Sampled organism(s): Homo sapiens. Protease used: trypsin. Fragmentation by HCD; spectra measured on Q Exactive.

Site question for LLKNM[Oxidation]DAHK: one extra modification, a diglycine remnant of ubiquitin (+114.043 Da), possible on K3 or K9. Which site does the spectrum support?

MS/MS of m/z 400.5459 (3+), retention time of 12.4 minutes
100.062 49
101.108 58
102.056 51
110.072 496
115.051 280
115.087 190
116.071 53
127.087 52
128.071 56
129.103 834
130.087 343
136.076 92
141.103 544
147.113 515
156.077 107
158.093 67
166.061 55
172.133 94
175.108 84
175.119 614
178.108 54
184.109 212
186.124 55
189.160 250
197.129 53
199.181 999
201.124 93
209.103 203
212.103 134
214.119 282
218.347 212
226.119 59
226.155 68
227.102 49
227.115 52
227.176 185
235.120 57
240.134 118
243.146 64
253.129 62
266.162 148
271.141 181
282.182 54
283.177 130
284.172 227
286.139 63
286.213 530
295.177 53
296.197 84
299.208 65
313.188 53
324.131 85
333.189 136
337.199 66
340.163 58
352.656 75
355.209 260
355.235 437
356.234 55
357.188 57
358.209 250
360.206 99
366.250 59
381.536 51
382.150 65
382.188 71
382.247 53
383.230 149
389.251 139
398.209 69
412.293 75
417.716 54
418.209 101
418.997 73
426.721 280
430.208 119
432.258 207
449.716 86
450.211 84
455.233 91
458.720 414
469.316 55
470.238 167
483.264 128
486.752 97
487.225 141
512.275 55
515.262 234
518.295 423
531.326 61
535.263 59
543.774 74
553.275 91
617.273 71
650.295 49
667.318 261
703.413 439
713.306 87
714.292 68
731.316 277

K3 is the modified position, so the peptide reads LLK[GG]NM[Oxidation]DAHK. y1 at 147.113, y2 at 284.172 and y3 at 355.209 can be explained by K3 but not by K9.

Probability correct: 99%
Matched peaks: immonium K (101.108), immonium H (110.072), y1-18 (129.103), y1-17 (130.087), y1 (147.113), y3(2+) (178.108), a2 (199.181), b3-18(2+) (226.155), b2 (227.176), y2-18 (266.162), b4-18(2+) (283.177), y2 (284.172), int(DAH) (324.131), y3-18 (337.199), y3 (355.209), b5-17(2+) (357.188), b3 (469.316), y4 (470.238), y8-17(2+) (535.263), y8(2+) (543.774), y5-64 (553.275), y5 (617.273), y6-64 (667.318), y6-18 (713.306), y6-17 (714.292), y6 (731.316)